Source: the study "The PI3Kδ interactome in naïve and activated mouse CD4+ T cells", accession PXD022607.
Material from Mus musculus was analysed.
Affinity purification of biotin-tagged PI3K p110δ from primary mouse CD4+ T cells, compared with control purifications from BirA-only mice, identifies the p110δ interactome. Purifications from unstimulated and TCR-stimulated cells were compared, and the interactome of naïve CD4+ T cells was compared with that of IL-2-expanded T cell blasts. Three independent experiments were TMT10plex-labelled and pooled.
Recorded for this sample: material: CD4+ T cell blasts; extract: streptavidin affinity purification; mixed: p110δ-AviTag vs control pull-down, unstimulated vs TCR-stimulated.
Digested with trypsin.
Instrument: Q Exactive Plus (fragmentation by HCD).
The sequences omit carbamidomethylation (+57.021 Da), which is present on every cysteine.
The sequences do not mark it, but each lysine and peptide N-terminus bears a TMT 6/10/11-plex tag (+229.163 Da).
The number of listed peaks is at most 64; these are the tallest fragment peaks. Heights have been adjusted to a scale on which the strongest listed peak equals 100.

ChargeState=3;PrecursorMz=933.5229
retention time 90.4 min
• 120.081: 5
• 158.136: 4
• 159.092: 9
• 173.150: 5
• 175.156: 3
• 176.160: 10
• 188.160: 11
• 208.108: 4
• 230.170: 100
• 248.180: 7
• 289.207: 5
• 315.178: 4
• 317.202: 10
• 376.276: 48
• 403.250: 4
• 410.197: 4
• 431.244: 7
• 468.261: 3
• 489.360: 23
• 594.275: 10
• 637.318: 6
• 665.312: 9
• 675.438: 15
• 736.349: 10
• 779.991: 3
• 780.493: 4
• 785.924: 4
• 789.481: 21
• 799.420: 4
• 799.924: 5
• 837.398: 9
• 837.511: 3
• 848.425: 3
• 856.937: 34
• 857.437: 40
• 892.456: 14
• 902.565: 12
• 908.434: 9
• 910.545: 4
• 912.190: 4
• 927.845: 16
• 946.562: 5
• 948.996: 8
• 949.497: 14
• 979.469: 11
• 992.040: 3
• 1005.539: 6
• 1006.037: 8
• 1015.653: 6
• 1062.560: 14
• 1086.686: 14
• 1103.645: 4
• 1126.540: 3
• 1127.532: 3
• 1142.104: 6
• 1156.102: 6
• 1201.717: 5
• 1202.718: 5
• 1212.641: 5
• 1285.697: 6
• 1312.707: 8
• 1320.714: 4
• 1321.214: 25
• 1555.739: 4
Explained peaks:
y1 +K: 376.276
y2 +L: 489.360
y3 +W: 675.438
y4 +N: 789.481
y5 +L: 902.565
y6 +L: 1015.653
y7 +A: 1086.686
y8 +D: 1201.717
y9++ +K: 779.991
y11++ +FN: 910.545
b1 +S: 317.202
b2 +N: 431.244
b3 +M[Dioxidation]: 594.275
b4 +A: 665.312
b5 +A: 736.349
b6 +T: 837.398
b7 +A: 908.434
b8 +A: 979.469
b9 +F: 1126.540
b11++ +NK: 799.420
b12++ +D: 856.937
b13++ +A: 892.456
b14++ +L: 948.996
b15++ +L: 1005.539
b16++ +N: 1062.560
b12-NH3++: 848.425
a1: 289.207
a2: 403.250
a4: 637.318
precursor-NH3+++: 927.845
immonium F: 120.081
immonium W: 159.092
tag ion: 230.170
y9++ isotope: 780.493
b11++ isotope: 799.924
b12++ isotope: 857.437
b14++ isotope: 949.497
b15++ isotope: 1006.037
y8 isotope: 1202.718
Top candidate: SNM[Dioxidation]AATAAFNKDALLNWLK
ID confidence: 90%
Alternative assignments: nothing close
Modifications: dioxidation on M3; Chemical formula: C117[13C]12H207N28[15N]3O35S; Precursor error: +2.3 ppm; Intensity explained: 78%; Measured neutral mass: 2797.547 Da; Stretches of unproven order: none